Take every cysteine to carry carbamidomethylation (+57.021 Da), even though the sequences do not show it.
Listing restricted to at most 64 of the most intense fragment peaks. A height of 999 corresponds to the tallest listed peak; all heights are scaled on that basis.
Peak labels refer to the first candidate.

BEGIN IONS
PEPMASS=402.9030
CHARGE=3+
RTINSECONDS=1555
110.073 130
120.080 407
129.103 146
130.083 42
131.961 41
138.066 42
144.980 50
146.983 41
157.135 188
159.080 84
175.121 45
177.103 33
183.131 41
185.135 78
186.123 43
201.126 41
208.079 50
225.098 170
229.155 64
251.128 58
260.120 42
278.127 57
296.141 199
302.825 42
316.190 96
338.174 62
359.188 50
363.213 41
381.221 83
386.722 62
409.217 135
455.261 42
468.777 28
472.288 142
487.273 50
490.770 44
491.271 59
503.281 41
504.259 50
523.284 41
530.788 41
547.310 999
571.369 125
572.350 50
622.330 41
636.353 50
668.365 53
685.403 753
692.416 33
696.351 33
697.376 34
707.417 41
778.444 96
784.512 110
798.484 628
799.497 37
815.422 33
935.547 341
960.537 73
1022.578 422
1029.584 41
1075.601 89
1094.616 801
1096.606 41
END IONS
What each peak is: Imm-H (110.073); a2 (157.135); y2-H2O (201.126); internal SH (225.098); y3 (316.190); b4 (409.217); y4-NH3 (455.261); y4 (472.288); y9-NH3 2+ (503.281); y10 2+ (547.310); b6 (636.353); y6-NH3 (668.365); y6 (685.403); y7 (798.484); y8 (935.547); y9 (1022.578); b10 (1075.601)
Assignment: LASHLNVRPSI (prob. 0.99)
Formula: C53H91N17O15; Cleavages seen: 9 of 10; Protein match: Catalase (E5676_scaffold134G00650, A0A5A7VBU9); Neutral mass: 1205.687 Da

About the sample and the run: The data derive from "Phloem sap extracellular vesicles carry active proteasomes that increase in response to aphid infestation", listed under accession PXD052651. The material is from Cucumis melo var. momordica. Enzymatic digestion was performed using trypsin. Measured on TripleTOF 5600.